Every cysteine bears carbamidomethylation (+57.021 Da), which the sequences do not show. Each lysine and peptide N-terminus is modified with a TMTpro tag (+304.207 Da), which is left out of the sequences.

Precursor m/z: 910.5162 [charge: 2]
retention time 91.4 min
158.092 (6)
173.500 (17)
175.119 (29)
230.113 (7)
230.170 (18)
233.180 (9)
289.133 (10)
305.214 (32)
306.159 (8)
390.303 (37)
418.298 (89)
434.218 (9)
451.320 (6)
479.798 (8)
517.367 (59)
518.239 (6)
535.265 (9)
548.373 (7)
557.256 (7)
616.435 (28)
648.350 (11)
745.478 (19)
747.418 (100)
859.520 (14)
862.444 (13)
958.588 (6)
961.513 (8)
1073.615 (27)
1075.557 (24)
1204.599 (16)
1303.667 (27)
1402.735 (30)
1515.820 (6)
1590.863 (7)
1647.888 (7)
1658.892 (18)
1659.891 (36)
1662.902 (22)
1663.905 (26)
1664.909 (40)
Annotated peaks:
175.119: y1+
306.159: y2+
434.218: y3+
535.265: y4+
648.350: y5+
747.418: y6+
862.444: y7+
961.513: y8+
1075.557: y9+
1204.599: y10+
1303.667: y11+
1402.735: y12+
418.298: b1+
517.367: b2+
616.435: b3+
745.478: b4+
859.520: b5+
958.588: b6+
1073.615: b7+
158.092: y1-NH3+
289.133: y2-NH3+
518.239: y4-NH3+
390.303: a1+
230.113: TQ internal
305.214: cleaved tag
Best hit: LVVENVDVLTQMR - very strong, 99%
Elemental formula: C73[13C]7H139N19[15N]2O24S
Explained intensity: 73%
Bonds covered: 12 of 12
Taxon: Rattus norvegicus
Stretches of unproven order: none

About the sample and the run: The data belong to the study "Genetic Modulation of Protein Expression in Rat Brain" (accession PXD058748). The sample was prepared from Rattus norvegicus. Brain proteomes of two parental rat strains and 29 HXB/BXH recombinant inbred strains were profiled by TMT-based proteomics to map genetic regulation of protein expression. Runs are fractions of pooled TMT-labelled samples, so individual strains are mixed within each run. Sample details: material: whole brain. Digestion enzyme: trypsin. Which instrument and fragmentation? Orbitrap Fusion and HCD.